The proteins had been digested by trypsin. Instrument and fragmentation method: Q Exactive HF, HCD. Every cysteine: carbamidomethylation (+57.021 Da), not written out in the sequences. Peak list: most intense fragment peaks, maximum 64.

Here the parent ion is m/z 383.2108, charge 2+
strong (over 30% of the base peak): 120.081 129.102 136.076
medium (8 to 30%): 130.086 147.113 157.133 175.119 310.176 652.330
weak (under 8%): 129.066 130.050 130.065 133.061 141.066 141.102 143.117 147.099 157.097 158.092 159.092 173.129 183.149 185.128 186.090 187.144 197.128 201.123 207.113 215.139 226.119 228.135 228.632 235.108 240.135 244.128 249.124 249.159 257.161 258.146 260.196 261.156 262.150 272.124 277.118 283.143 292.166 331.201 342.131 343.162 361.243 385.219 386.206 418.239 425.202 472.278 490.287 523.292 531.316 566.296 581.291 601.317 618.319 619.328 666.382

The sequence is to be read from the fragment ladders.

The precursor ion at m/z 383.2108 carries charge 2+, so its neutral mass is 764.407 Da.

Beginning at water plus a proton (19.018), read the y ions from the C-terminus:
y1 147.113: +128.095 = K
y2 310.176: +163.063 = Y
y3 425.202: +115.026 = D
y 581.291: +156.089 = perhaps R, or G + V (order unknown)
y 652.330: +71.039 = A
From the last y ion to the whole peptide (MH+): 113.08 = L/I

Putting the steps together: LA{156.089}DYK. This is not a full sequence. Each L may be isoleucine.

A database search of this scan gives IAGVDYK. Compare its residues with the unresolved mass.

156.089 = GV (calculated 156.090)
Calculated mass 764.407 Da; observed 764.407 Da.

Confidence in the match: high
Ions assigned: y_1-H2O 129.102, y_1-NH3 130.086, immonium Y 136.076, y_1 147.113, a_2 157.133, b_2 185.128, int. AGV 228.135, int. GVD 272.124, y_2-H2O 292.166, y_2 310.176, int. AGVD 343.162, y_3 425.202, y_5 581.291, y_6 652.330